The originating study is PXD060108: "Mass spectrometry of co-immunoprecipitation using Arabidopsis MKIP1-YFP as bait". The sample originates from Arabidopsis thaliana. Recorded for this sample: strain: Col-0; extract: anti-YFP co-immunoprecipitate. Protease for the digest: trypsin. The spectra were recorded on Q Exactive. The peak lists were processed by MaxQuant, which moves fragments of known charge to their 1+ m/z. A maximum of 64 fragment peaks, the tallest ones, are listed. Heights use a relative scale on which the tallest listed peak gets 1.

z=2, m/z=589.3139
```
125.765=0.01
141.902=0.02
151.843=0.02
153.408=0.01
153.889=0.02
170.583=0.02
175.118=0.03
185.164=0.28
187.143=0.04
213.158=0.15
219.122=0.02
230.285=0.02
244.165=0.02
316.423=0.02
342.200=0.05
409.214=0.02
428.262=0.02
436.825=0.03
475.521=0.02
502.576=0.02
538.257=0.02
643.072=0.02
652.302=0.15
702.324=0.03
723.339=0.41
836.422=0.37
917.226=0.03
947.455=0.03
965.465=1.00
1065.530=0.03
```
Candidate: LVELANEFSR
Conf.: very high, 99%
PTMs: none | Elemental formula: C52H84N14O17 | Calculated mass: 1176.6139 Da | Error: -0.5 ppm | Neutral mass: 1176.613 Da
Fragment annotation: {"y8": 965.465, "y6": 723.339, "y7": 836.422, "a2": 185.164, "b2": 213.158, "y5": 652.302, "b3": 342.200, "y8-H2O": 947.455, "y1": 175.118, "y3": 409.214, "y4": 538.257}